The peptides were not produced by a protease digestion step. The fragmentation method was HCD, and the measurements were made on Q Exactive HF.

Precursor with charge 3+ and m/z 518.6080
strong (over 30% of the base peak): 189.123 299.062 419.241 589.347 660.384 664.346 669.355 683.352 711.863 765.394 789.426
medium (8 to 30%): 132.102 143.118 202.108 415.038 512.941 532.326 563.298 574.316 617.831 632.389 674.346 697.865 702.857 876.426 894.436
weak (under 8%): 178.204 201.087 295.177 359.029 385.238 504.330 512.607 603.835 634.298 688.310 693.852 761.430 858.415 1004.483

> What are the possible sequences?
* RVYLGAETTRSMGL [0.99]

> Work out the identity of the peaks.
132.102 is y1, 189.123 is y2, 201.087 is internal AE, 295.177 is b5(2+), 419.241 is b3, 504.330 is a4, 512.607 is prec-18(3+), 512.941 is prec-18(3+) isotope, 532.326 is b4, 563.298 is y5, 574.316 is b10(2+), 589.347 is b5, 617.831 is b11(2+), 632.389 is a6, 660.384 is b6, 664.346 is y6, 674.346 is b12-18(2+), 683.352 is b12(2+), 702.857 is b13-18(2+), 711.863 is b13(2+), 761.430 is a7, 765.394 is y7, 789.426 is b7, 876.426 is y8-18, 894.436 is y8, 1004.483 is y10-18

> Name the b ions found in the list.
b3, b4, b5, b6, b7, b10, b11, b12 and b13.

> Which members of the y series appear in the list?
y1, y2, y5, y6, y7 and y8.

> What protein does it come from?
Photosystem I iron-sulfur center (psaC, Q6YXQ2), residues 66 to 79.

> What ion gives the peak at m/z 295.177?
m/z 295.177 is b5(2+): the first 5 residues (RVYLG), charge 2+.